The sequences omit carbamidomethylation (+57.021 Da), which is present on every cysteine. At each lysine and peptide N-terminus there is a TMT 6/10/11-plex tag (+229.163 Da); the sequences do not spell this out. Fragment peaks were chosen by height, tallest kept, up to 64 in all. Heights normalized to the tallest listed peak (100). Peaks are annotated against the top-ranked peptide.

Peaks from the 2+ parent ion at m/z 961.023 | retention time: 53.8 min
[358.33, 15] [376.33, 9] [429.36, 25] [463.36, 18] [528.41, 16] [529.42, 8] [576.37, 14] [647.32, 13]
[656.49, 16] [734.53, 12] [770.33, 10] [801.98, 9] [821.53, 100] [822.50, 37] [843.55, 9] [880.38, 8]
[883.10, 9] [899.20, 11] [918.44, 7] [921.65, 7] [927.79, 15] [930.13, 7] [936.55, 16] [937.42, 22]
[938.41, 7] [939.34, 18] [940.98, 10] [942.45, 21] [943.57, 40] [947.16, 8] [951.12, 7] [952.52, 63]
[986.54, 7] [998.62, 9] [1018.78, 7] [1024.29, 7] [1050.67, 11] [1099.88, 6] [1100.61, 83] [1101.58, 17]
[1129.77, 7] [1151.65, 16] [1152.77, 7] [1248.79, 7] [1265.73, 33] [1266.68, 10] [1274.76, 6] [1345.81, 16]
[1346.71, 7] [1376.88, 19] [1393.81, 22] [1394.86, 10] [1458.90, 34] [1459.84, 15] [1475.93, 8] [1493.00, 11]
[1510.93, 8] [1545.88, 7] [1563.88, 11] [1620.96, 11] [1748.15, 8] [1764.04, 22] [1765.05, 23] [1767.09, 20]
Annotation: 376.33 y1 +K; 463.36 y2 +S; 734.53 y5 +SAL; 821.53 y6 +S; 936.55 y7 +D; 1050.67 y8 +N; 1151.65 y9 +T; 1265.73 y10 +N; 1393.81 y11 +Q; 1493.00 y12 +V; 1563.88 y13 +A; 1620.96 y14 +G; 358.33 b2 +AG; 429.36 b3 +A; 528.41 b4 +V; 656.49 b5 +Q; 1100.61 b9; 1274.76 b11 +SS; 1345.81 b12 +A; 1458.90 b13 +L; 918.44 y7-H2O; 1248.79 y10-NH3; 1475.93 y12-NH3; 801.98 y14-H2O^2; 843.55 a7; 576.37 y3 or y9^2; 822.50 y6 13C; 1101.58 b9 13C; 1152.77 y9 13C; 1266.68 y10 13C; 1346.71 b12 13C; 1394.86 y11 13C; 1459.84 b13 13C
Peptide call: AGAVQNTNDSSALSK
Probability correct: 99%
PTMs: only the fixed ones
Matched intensity: 60%
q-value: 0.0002
Measured neutral mass: 1920.031 Da

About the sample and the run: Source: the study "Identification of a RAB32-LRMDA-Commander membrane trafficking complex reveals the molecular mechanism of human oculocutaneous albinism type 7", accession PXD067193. Material from Homo sapiens was analysed. Sample conditions: material: GFP-trap pulldown from cultured cells; treatment: GFP-trap pull-down; method: TMT 10plex, high-pH fractionated, SPS-MS3, Proteome Discoverer result file. Enzyme: trypsin. Fragmentation: CID. The fragment scans are low resolution (about ±0.5 m/z).